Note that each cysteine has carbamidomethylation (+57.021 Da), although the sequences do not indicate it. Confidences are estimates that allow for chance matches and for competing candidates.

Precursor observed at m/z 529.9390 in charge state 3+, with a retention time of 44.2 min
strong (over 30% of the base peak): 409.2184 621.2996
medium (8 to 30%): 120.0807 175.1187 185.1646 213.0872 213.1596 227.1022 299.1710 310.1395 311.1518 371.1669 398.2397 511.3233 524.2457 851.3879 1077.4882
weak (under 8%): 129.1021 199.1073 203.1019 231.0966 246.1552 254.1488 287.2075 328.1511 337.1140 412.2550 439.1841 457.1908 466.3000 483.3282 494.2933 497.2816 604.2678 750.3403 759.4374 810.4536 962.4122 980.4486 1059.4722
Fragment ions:
| m/z | ion |
|---|---|
| 621.2996 | y5 |
| 409.2184 | y3 |
| 185.1646 | a2 |
| 524.2457 | y4 |
| 299.1710 | int(IGQ) |
| 398.2397 | b4 |
| 213.1596 | b2 |
| 227.1022 | int(PE) |
| 310.1395 | int(PET-H2O) |
| 511.3233 | b5 |
| 311.1518 | y5 2+ |
| 851.3879 | y7 |
| 1077.4882 | y9 |
| 175.1187 | y1 |
| 213.0872 | int(PD) |
| 1059.4722 | y9-H2O |
| 750.3403 | y6 |
| 483.3282 | a5 |
| 199.1073 | int(PE-CO) |
| 412.2550 | int(IGQI) |
| 231.0966 | int(ET) |
| 328.1511 | int(PET) |
| 457.1908 | int(PETE) |
| 246.1552 | y2 |
| 203.1019 | int(ET-CO) |
| 604.2678 | y5-NH3 |
| 494.2933 | b5-NH3 |
| 962.4122 | y8-H2O |
Peptide: VIGQIPETEPDYAR (0.99)
Modified residues: none
Intensity explained: 82%
Backbone bonds with an ion: 10 of 13
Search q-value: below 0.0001
Source protein: Amine oxidase domain-containing protein (SMACR_05552, A0A8S9A1N6)
Residues: 202-215
Protein's organism: Sordaria macrospora
Neutral mass: 1586.795 Da
Stretches of unproven order: V1-I2, G3-Q4, P6-E7

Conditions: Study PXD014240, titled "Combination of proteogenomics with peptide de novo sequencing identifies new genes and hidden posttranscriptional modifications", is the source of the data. The specimen is from Sordaria macrospora. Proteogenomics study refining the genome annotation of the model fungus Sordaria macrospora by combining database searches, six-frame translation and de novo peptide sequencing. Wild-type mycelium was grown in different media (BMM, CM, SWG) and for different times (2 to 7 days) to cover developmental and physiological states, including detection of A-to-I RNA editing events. Experimental condition: strain: R19027 (wild type); genotype: wild type; genome: PRJNA391581; material: mycelium; time: 7 days; medium: BMM liquid medium; method: trypsin digestion, pH 8. The digesting enzyme was trypsin.